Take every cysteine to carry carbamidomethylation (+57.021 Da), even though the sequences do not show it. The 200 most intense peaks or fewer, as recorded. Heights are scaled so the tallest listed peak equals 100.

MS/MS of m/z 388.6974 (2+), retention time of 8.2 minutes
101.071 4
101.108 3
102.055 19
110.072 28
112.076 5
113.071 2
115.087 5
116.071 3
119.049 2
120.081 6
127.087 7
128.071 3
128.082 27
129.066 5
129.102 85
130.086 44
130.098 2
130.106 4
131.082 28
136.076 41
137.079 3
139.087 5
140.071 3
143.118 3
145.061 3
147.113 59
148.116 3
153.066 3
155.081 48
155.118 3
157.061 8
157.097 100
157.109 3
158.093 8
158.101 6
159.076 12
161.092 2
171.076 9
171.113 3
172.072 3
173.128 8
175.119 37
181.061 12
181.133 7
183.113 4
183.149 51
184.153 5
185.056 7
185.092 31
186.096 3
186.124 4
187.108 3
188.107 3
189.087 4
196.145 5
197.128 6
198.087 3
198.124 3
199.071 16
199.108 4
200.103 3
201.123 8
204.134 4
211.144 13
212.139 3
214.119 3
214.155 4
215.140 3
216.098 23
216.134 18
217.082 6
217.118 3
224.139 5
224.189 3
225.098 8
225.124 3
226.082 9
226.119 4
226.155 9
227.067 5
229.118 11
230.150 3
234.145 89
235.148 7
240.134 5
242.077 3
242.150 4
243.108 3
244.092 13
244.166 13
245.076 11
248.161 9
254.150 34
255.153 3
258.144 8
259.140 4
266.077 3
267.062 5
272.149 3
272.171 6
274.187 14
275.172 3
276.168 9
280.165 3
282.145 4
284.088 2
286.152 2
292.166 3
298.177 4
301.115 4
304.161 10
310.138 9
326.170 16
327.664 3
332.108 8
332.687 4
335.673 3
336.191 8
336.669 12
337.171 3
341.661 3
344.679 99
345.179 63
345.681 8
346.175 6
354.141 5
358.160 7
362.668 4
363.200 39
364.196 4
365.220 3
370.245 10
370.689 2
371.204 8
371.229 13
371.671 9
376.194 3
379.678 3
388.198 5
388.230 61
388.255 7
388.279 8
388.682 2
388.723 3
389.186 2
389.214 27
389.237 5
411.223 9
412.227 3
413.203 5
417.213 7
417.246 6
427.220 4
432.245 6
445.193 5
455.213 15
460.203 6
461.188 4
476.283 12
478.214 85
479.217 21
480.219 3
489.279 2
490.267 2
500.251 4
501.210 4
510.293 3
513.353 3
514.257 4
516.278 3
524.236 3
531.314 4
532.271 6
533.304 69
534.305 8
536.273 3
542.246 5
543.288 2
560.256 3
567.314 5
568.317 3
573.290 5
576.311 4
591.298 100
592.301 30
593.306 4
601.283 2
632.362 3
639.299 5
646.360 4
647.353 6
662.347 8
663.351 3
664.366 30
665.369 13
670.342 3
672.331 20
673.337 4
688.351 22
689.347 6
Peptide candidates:
1. NEGISTR - 0.90
Modified residues: none
Calculated monoisotopic mass: 775.3824 Da
Bonds covered: 6 of 6
Assignments:
| m/z | ion |
|---|---|
| 102.06 | imm. E |
| 157.11 | y1-H2O |
| 158.09 | y1-NH3 |
| 175.12 | y1 |
| 216.10 | a2 |
| 226.08 | b2-H2O |
| 227.07 | b2-NH3 |
| 244.09 | b2 |
| 259.14 | y2-NH3 |
| 276.17 | y2 |
| 284.09 | b3-NH3 |
| 301.12 | b3 |
| 346.18 | y3-NH3 |
| 363.20 | y3 |
| 476.28 | y4 |
| 516.28 | y5-NH3 |
| 533.30 | y5 |
| 534.31 | y5 iso1 |
| 662.35 | y6 |
| 663.35 | y6 iso1 |
Likely also present: SPIDESK, charge 2, m/z 388.20; its peaks: y1 147.11, b2 185.09, y2 234.15, b3 298.18, b4 413.20, y4 478.21, b5 542.25, y5 591.30, y6 688.35

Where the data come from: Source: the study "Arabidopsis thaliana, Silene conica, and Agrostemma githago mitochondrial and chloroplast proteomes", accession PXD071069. Recorded for this sample: organism: Arabidopsis thaliana; strain: Col-0; material: purified chloroplasts from rosette leaves; time: about 9 weeks after sowing; medium: potting mix, short day (10 h light); extract: PreOmics iST lysis, S-trap tryptic digest. The protein sample was treated with trypsin for digestion. Precursors were fragmented using HCD; instrument: Q Exactive HF.